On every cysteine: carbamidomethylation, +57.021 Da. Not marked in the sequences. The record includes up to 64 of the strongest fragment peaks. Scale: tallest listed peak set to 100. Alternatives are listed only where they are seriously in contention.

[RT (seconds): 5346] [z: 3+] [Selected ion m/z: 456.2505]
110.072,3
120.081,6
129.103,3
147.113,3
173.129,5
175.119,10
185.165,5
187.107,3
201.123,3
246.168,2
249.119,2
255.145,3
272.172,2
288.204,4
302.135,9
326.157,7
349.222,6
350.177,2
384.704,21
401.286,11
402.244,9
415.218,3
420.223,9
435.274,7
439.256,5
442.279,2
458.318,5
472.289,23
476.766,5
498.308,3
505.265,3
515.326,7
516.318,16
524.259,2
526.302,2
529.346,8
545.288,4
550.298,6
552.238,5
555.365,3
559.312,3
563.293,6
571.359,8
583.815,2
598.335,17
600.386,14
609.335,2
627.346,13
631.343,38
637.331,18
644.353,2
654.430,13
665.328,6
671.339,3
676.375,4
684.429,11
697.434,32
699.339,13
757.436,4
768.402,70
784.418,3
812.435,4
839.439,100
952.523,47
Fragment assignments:
175.119: y1 +R
288.204: y2 +I
401.286: y3 +I
516.318: y4 +D
631.343: y5 +D
768.402: y6 +H
384.704: y6++
839.439: y7 +A
420.223: y7++
952.523: y8 +L
476.766: y8++
526.302: y9++ +V
583.815: y10++ +D
201.123: b2 +LS
415.218: b4 +DV
498.308: y4-H2O
173.129: a2
302.135: int. SDV
110.072: imm. H
Suggested sequence: LSDVLAHDDIIR, secure
Formula: C59H99N17O20
Theoretical neutral mass: 1365.7252 Da
Share of listed intensity explained: 54%
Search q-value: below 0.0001
Observed mass: 1365.730 Da

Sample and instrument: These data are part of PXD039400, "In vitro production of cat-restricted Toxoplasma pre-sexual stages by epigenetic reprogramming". Species listed for the study: Homo sapiens and Toxoplasma gondii RH. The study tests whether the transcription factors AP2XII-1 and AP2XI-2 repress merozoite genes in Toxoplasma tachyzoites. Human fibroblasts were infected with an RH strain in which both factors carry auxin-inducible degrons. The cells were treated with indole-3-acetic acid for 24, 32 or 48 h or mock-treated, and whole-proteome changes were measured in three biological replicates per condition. The sample: strain: RH AP2XII-1 mAID / AP2XI-2 mAID; material: infected human foreskin fibroblast cells; genotype: AP2XII-1 and AP2XI-2 conditional double knockdown (auxin-inducible degron); treatment: indole-3-acetic acid (AP2 depletion); time: 48 h; medium: DMEM with 10% fetal bovine serum. Proteins were cut into peptides with trypsin. Spectra were acquired on Q Exactive HF.